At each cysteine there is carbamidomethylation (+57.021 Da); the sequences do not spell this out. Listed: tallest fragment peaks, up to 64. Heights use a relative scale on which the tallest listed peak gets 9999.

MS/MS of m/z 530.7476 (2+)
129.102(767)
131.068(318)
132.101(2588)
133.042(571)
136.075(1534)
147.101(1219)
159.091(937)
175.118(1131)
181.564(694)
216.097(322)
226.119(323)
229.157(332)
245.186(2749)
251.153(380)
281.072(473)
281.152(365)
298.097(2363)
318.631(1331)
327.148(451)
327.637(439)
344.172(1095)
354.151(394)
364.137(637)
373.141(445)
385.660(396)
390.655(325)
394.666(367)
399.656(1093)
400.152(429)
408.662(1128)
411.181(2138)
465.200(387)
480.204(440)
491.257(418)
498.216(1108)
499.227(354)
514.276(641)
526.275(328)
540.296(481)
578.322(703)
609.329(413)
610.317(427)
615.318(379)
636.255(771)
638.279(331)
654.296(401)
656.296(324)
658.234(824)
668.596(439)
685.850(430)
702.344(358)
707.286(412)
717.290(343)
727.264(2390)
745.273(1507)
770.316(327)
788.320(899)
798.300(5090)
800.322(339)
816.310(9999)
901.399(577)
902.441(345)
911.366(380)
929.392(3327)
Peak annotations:
mz,ion
132.101,y1
245.186,y2
298.097,b2
411.181,b3
498.216,b4
658.234,b5
745.273,b6
373.141,b6^2
816.310,b7
408.662,b7^2
929.392,b8
465.200,b8^2
480.204,b4-H2O
727.264,b6-H2O
364.137,b6-H2O^2
798.300,b7-H2O
399.656,b7-H2O^2
133.042,a1
788.320,a7
901.399,a8
Match: CHLSCSALL - 0.99
Modified residues: only the fixed ones
Precursor error: -3.3 ppm
Intensity explained: 63%
Backbone bonds with an ion: 7 of 8
Measured neutral mass: 1059.481 Da

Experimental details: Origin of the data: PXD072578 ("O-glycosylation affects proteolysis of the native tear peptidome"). This sample is of Homo sapiens origin. Recorded for this sample: material: tear fluid; extract: endogenous peptides (10 kDa filtrate). The analysis was done without digesting the sample with a protease. The instrument in this experiment was Orbitrap Eclipse; ions were fragmented by HCD.